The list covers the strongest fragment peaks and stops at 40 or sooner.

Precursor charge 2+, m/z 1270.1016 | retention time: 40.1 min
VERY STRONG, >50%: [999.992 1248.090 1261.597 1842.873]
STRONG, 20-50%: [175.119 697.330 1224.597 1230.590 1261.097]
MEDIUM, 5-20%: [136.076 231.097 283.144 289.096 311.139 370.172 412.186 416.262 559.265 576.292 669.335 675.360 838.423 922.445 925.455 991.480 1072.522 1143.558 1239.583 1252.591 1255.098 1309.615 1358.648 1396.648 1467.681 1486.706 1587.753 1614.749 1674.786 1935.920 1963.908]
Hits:
- YFTERPASTQQSAFSYVC(cam)QLR	99%
Modifications: carbamidomethylation on C18
Monoisotopic mass: 2538.1962 Da
Precursor error: -3.0 ppm
Intensity explained: 83%
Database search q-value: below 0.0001
Neutral mass: 2538.189 Da
Fragment ions: 175.119 is y(1) +R; 416.262 is y(3) +QL; 576.292 is y(4) +C(cam); 675.360 is y(5) +V; 838.423 is y(6) +Y; 925.455 is y(7) +S; 1072.522 is y(8) +F; 1143.558 is y(9) +A; 1230.590 is y(10) +S; 1358.648 is y(11) +Q; 1486.706 is y(12) +Q; 1587.753 is y(13) +T; 1674.786 is y(14) +S; 1842.873 is y(16) +PA; 999.992 is y(17)++ +R; 311.139 is b(2) +YF; 412.186 is b(3) +T; 697.330 is b(5) +ER; 1309.615 is b(11); 1396.648 is b(12) +S; 1467.681 is b(13) +A; 1614.749 is b(14) +F; 1963.908 is b(17) +SYV; 559.265 is y(4)-NH3; 991.480 is y(17)-NH3++; 283.144 is a(2); 669.335 is a(5); 1935.920 is a(17); 1261.097 is precursor-H2O++; 1261.597 is precursor-NH3++; 231.097 is int(TE); 289.096 is int(C(cam)Q); 136.076 is immonium Y

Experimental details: Source species: Prevotella intermedia ATCC 25611 = DSM 20706. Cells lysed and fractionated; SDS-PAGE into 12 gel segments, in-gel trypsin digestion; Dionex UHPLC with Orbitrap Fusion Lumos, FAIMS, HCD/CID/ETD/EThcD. Recorded for this sample: strain: ATCC 25611. Enzyme: trypsin. Instrument | Orbitrap Fusion Lumos.